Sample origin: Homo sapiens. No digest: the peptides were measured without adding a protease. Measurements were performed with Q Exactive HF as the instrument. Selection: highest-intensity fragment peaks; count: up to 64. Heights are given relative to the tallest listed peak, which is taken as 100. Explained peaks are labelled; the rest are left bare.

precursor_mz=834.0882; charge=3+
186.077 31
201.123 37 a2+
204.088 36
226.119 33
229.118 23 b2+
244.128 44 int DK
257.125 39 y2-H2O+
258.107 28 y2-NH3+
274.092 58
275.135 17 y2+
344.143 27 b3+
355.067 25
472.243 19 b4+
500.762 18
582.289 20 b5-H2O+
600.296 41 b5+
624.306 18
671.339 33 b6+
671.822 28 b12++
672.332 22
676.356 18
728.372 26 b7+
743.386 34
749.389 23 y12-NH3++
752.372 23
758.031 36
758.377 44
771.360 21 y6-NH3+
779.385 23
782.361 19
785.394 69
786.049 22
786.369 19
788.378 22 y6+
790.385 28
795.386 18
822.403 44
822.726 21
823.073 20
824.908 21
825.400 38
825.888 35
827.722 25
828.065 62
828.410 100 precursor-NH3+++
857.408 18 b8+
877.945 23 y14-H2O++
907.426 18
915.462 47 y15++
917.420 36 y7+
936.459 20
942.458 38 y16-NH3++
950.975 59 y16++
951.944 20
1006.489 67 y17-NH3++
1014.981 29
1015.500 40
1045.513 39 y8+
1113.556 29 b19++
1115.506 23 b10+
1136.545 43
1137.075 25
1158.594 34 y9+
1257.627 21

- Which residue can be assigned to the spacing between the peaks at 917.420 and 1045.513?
  The distance between the peaks is 128.093, which fits the residue mass of lysine (K), 128.095.

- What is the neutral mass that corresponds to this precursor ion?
  2499.243 Da, where the mass equals 3 times (m/z − 1.00728).

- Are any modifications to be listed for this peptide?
  No, none.

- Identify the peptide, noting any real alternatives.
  {"VEDKQAGEEEKVLKEKEQQQQ": 0.99}